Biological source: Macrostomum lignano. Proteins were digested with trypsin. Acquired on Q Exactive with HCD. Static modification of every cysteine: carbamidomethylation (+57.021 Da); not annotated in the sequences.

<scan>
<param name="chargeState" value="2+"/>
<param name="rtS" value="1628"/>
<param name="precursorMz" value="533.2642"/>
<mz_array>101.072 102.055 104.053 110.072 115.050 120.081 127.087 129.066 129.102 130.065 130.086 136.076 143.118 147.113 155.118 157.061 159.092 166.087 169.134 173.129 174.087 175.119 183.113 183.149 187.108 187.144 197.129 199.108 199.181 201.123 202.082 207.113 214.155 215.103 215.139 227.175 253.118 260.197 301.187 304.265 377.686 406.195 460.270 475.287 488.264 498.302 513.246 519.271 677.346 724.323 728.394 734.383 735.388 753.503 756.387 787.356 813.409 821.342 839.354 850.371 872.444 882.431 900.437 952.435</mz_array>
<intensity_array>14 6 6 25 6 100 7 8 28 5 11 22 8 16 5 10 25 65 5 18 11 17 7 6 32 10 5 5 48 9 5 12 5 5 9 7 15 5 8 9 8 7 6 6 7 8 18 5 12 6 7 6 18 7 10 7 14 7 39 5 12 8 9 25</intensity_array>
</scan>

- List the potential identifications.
  IIDREEGSF
Confidence: very strong

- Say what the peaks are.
    102.055 immonium E
  120.081 immonium F
  166.087 y1
  199.181 a2
  227.175 b2
  253.118 y2
  498.302 b4
  724.323 y6
  728.394 a6
  756.387 b6
  813.409 b7
  821.342 y7-H2O
  839.354 y7
  872.444 a8
  882.431 b8-H2O
  900.437 b8
  952.435 y8

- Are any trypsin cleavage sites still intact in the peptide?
  1 left uncut: after R4.